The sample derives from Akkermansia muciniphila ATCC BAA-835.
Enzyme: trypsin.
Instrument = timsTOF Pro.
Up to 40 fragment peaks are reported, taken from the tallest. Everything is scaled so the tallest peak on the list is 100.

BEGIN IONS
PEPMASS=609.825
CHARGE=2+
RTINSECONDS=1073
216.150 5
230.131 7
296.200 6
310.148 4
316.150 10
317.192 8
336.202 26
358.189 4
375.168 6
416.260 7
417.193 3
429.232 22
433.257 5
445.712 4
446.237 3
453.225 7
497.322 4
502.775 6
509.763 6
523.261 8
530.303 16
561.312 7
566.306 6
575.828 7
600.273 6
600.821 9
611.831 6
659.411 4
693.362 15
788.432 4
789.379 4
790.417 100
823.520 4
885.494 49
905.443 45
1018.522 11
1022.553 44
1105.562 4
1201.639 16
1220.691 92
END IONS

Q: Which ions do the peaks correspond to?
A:
317.192 y3
416.260 y4
530.303 y5
693.362 y6
790.417 y7
905.443 y8
453.225 y8(2+)
1018.522 y9
509.763 y9(2+)
1105.562 y10
429.232 b4
600.821 precursor-18(2+)
316.150 int(SID)

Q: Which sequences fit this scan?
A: LSIDPYNVAAR (prob. 99%)